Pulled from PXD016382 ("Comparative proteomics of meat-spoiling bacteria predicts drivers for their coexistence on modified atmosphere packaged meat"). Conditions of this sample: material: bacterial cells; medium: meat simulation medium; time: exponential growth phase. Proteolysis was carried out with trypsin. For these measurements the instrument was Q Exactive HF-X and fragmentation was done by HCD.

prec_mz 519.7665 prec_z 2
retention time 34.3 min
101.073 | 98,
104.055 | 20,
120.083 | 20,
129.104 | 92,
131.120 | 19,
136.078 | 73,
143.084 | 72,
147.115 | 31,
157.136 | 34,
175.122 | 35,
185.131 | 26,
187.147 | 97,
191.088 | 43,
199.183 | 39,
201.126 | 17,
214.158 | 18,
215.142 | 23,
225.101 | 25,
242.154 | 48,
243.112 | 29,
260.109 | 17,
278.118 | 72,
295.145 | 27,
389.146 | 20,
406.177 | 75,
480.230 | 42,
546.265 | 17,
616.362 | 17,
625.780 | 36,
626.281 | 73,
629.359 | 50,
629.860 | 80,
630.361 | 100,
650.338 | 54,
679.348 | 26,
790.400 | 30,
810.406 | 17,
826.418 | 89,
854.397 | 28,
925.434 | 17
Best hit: LAGM[Oxidation]GISMSR (prob. 99%)
Modified residues: oxidation on M4
Theoretical neutral mass: 1037.4998 Da
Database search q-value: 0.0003
Species: Brochothrix thermosphacta
Assigned peaks:
101.073 | 98 [?],
104.055 | 20 [immonium M],
120.083 | 20 [?],
129.104 | 92 [?],
131.120 | 19 [?],
136.078 | 73 [?],
143.084 | 72 [?],
147.115 | 31 [?],
157.136 | 34 [a2],
175.122 | 35 [y1],
185.131 | 26 [b2],
187.147 | 97 [?],
191.088 | 43 [?],
199.183 | 39 [?],
201.126 | 17 [?],
214.158 | 18 [a3],
215.142 | 23 [?],
225.101 | 25 [?],
242.154 | 48 [b3],
243.112 | 29 [?],
260.109 | 17 [?],
278.118 | 72 [?],
295.145 | 27 [?],
389.146 | 20 [?],
406.177 | 75 [?],
480.230 | 42 [y4],
546.265 | 17 [?],
616.362 | 17 [?],
625.780 | 36 [?],
626.281 | 73 [?],
629.359 | 50 [?],
629.860 | 80 [?],
630.361 | 100 [?],
650.338 | 54 [y6],
679.348 | 26 [?],
790.400 | 30 [y8-CH4SO],
810.406 | 17 [?],
826.418 | 89 [?],
854.397 | 28 [y8],
925.434 | 17 [y9]